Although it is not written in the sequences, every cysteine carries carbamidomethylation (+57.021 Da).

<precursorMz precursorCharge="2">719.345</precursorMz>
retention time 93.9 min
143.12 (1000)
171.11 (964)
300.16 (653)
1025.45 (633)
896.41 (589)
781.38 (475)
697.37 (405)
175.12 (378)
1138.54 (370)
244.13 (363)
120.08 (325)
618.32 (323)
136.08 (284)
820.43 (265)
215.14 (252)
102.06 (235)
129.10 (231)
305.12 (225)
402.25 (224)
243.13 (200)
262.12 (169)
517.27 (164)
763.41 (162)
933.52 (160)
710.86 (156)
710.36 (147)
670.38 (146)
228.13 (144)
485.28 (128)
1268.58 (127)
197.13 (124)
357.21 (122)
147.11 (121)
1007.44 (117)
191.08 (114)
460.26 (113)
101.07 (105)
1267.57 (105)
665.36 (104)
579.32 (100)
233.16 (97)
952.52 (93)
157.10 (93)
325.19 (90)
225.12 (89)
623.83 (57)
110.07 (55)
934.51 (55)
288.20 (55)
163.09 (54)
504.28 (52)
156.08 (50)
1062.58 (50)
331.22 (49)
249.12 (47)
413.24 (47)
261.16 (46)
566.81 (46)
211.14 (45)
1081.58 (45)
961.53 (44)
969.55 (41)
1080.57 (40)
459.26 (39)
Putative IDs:
- GLELEDYTDNLR (0.99)
Modified residues: none; Chemical formula: C61H96N16O24; Cleavages seen: 10 of 11; Organism: Nematostella vectensis; Residues the ladder does not order: G1-L2
Marked peaks: 143.12 -> a2+ | 171.11 -> b2+ | 300.16 -> b3+ | 1025.45 -> y8+ | 896.41 -> y7+ | 781.38 -> y6+ | 175.12 -> y1+ | 1138.54 -> y9+ | 618.32 -> y5+ | 136.08 -> imm(Y) | 215.14 -> internal LE-CO | 102.06 -> imm(E) | 402.25 -> y3+ | 243.13 -> internal LE | 517.27 -> y4+ | 228.13 -> internal NL | 1268.58 -> y10+ 13C | 1007.44 -> y8-H2O+ | 1267.57 -> y10+ | 225.12 -> internal LE-H2O | 288.20 -> y2+ | 413.24 -> b4+

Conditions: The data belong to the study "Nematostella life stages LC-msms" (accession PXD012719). The analysed material came from Nematostella vectensis. The digesting enzyme was trypsin. Instrument: Q Exactive; fragmentation: HCD.